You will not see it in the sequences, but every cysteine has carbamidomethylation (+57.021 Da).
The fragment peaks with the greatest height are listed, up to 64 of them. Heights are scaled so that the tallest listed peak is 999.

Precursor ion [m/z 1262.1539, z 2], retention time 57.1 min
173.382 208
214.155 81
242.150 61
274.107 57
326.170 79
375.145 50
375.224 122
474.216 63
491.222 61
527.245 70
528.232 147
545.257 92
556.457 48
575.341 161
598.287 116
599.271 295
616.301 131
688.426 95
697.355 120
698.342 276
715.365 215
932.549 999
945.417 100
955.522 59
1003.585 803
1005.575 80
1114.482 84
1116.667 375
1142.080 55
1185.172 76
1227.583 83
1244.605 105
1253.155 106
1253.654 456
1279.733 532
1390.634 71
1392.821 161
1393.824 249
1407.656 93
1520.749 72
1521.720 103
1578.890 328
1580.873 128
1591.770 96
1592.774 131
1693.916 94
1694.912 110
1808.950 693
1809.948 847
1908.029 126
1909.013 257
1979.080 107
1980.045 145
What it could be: {"QITSDAVN[Deamidated]DWLYIAPFITVIDK": 0.95}
Mods: deamidation on N8
Calculated monoisotopic mass: 2522.2945 Da
Mass error: -0.5 ppm
Measured neutral mass: 2522.293 Da
Stretches of unproven order: Q1-I2, T3-D5, P15-F16, T18-V19, I20-K22
Peak annotations:
375.22 → y3
575.34 → y5
688.43 → y6
932.55 → y8
1003.59 → y9
1116.67 → y10
1279.73 → y11
1392.82 → y12
1578.89 → y13
1693.92 → y14
1808.95 → y15
1908.03 → y16
1979.08 → y17
242.15 → b2
545.26 → b5
616.30 → b6
715.37 → b7
945.42 → b9
1407.66 → b12
1591.77 → b14
326.17 → b3-NH3
527.25 → b5-H2O
528.23 → b5-NH3
598.29 → b6-H2O
599.27 → b6-NH3
697.36 → b7-H2O
698.34 → b7-NH3
1114.48 → b10-NH3
1390.63 → b12-NH3
214.16 → a2
1253.16 → p-H2O^2
1253.65 → p-NH3^2
1393.82 → y12 iso1
1592.77 → b14 iso1
1694.91 → y14 iso1
1809.95 → y15 iso1

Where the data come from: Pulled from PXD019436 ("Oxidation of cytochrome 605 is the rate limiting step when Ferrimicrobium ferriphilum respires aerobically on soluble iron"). The specimen is from Ferrimicrobium acidiphilum DSM 19497. Sample details: strain: DSM 19497; material: cells. Enzyme used for proteolysis: trypsin. Instrument and fragmentation method: Orbitrap Fusion, HCD.